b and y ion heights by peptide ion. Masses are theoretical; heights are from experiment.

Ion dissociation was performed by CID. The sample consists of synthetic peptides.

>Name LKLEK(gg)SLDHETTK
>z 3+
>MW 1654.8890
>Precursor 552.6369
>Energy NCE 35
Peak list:
1041.594(2%) = b8
930.453(2%) = y8
843.421(2%) = y7
813.483(1%) = b6
771.910(7%) = y12++
755.399(6%) = b12++
730.337(9%) = y6
726.451(1%) = b5
707.862(100%) = y11++
704.875(2%) = b11++
654.351(4%) = b10++
651.320(13%) = y10++
615.310(6%) = y5
589.830(3%) = b9++
586.799(11%) = y9++
521.301(2%) = b8++
484.313(2%) = b4
478.251(4%) = y4
465.730(1%) = y8++
463.787(2%) = b7++
422.214(1%) = y7++
407.245(1%) = b6++
365.672(2%) = y6++
355.270(2%) = b3
349.208(3%) = y3
308.158(6%) = y5++
242.186(6%) = b2
//

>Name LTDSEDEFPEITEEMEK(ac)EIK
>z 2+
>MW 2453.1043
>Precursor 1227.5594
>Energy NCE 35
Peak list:
1908.878(3%) = y15
1895.774(1%) = b16
1793.851(4%) = y14
1766.731(1%) = b15
1664.809(21%) = y13
1635.691(1%) = b14
1517.740(100%) = y12
1506.648(1%) = b13
1420.688(4%) = y11
1377.606(2%) = b12
1291.645(5%) = y10
1276.558(8%) = b11
1178.561(28%) = y9
1163.474(6%) = b10
1120.494(1%) = y18++
1077.513(7%) = y8
1062.980(2%) = y17++
1033.443(1%) = b17++
948.471(4%) = y7
937.379(17%) = b8
832.908(1%) = y13++
819.428(5%) = y6
790.310(6%) = b7
688.388(2%) = y5
661.268(2%) = b6
559.345(2%) = y4
546.241(1%) = b5
//

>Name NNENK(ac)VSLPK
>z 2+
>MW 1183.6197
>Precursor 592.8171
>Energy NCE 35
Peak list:
1070.584(4%) = y9
1038.521(38%) = b9
956.541(56%) = y8
941.469(86%) = b8
828.385(93%) = b7
827.499(63%) = y7
741.353(51%) = b6
713.456(25%) = y6
642.284(23%) = b5
543.350(49%) = y5
535.796(51%) = y9++
519.764(22%) = b9++
478.774(79%) = y8++
472.179(28%) = b4
471.238(26%) = b8++
444.282(86%) = y4
414.253(14%) = y7++
371.180(24%) = b6++
358.136(36%) = b3
357.250(61%) = y3
272.179(6%) = y5++
244.166(100%) = y2
229.093(20%) = b2
//

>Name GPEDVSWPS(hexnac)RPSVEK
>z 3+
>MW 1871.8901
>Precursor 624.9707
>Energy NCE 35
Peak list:
1102.574(4%) = y8
1005.521(1%) = y7
908.442(5%) = y14++
863.900(3%) = b14++
859.915(74%) = y13++
799.378(2%) = b13++
795.394(63%) = y12++
771.331(10%) = b7
749.844(25%) = b12++
737.880(65%) = y11++
715.410(1%) = y6
706.328(3%) = b11++
688.346(100%) = y10++
644.830(50%) = y9++
585.251(12%) = b6
559.309(5%) = y5
551.791(72%) = y8++
503.264(2%) = y7++
498.219(35%) = b5
462.256(2%) = y4
399.151(17%) = b4
375.224(1%) = y3
284.124(10%) = b3
//

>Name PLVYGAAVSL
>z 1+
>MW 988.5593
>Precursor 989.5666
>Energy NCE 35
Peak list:
858.472(37%) = b9
779.430(2%) = y8
771.440(100%) = b8
680.361(6%) = y7
672.372(56%) = b7
601.334(12%) = b6
530.297(4%) = b5
473.276(4%) = b4
310.213(2%) = b3
//

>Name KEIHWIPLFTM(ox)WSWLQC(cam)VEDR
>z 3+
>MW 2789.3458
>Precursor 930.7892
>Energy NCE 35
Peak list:
1685.851(2%) = b13
1626.704(1%) = y12
1598.819(4%) = b12
1525.656(2%) = y11
1412.740(3%) = b11
1378.621(12%) = y10
1331.633(2%) = y20++
1308.624(17%) = b20++
1267.111(7%) = y19++
1265.704(4%) = b10
1251.111(16%) = b19++
1210.569(4%) = y18++
1192.542(30%) = y9
1186.590(21%) = b18++
1164.656(9%) = b9
1142.040(6%) = y17++
1137.055(5%) = b17++
1105.510(27%) = y8
1057.040(51%) = b16++
1049.000(9%) = y16++
1017.588(5%) = b8
992.458(100%) = y15++
943.932(2%) = y14++
936.469(5%) = b14++
919.430(41%) = y7
904.504(14%) = b7
887.390(17%) = y13++
843.429(41%) = b13++
813.856(5%) = y12++
807.451(63%) = b6
806.346(44%) = y6
799.913(21%) = b12++
763.332(8%) = y11++
706.873(22%) = b11++
694.367(12%) = b5
689.814(5%) = y10++
678.288(34%) = y5
633.356(6%) = b10++
596.774(2%) = y9++
582.832(2%) = b9++
553.258(6%) = y8++
518.257(9%) = y4
509.298(2%) = b8++
508.288(4%) = b4
460.219(4%) = y7++
419.188(10%) = y3
290.146(3%) = y2
//

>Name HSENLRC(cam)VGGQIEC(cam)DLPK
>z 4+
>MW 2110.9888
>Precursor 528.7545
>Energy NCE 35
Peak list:
879.935(9%) = y15++
878.380(22%) = b15++
874.434(16%) = y7
761.350(52%) = y6
740.852(13%) = b13++
737.369(3%) = b6
688.321(4%) = y12++
676.330(50%) = b12++
658.984(3%) = y17+++
632.307(40%) = y5
629.973(2%) = y16+++
623.617(21%) = b16+++
619.788(100%) = b11++
608.306(6%) = y11++
586.959(3%) = y15+++
585.923(18%) = b15+++
581.268(2%) = b5
558.771(4%) = y10++
555.759(21%) = b10++
547.580(3%) = b14+++
511.250(30%) = y13+++
501.750(3%) = y8++
498.738(28%) = b8++
494.237(27%) = b13+++
472.277(27%) = y4
468.184(4%) = b4
451.223(34%) = b12+++
449.203(2%) = b7++
437.721(22%) = y7++
413.528(27%) = b11+++
381.179(14%) = y6++
370.842(3%) = b10+++
369.188(2%) = b6++
357.250(3%) = y3
351.835(3%) = b9+++
316.657(6%) = y5++
244.166(20%) = y2
234.596(7%) = b4++
225.098(2%) = b2
//